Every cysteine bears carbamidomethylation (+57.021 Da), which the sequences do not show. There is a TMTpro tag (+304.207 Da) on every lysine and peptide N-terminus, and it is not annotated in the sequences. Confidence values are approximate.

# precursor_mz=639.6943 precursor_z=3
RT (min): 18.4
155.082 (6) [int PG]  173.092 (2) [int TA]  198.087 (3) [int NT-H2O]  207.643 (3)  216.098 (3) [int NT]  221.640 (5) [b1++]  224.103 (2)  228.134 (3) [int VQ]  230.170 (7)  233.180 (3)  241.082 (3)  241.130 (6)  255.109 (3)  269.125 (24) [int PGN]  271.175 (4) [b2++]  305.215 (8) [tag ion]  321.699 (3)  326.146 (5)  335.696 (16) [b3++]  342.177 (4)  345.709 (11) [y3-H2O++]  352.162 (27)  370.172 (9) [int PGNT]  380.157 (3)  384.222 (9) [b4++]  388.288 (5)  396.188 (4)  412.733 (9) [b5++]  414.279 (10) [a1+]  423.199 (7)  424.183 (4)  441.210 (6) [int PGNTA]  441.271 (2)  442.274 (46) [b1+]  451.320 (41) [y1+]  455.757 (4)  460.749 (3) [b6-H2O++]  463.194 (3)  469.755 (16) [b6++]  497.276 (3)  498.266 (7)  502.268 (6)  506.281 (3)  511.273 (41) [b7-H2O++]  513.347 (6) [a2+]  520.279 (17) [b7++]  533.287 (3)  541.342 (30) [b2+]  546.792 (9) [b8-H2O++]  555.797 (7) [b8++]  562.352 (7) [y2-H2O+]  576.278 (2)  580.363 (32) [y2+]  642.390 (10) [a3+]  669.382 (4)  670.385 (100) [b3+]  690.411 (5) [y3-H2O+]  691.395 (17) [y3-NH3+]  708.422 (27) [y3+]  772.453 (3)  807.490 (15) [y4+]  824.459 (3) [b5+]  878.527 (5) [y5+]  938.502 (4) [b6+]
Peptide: HVEPGNTAVQEK
Match probability: 99%
Elemental formula: C71[13C]14H139N19[15N]4O26
Calculated mass: 1916.0613 Da
Error: -0.1 ppm
Explained intensity: 81%
Backbone bonds with an ion: 11 of 11
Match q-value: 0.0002
Protein's organism: Rattus norvegicus
Measured neutral mass: 1916.061 Da

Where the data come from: organism=Rattus norvegicus. Recorded for this sample: material: whole brain. The peptides come from proteins digested with trypsin. Measured on Orbitrap Fusion (HCD).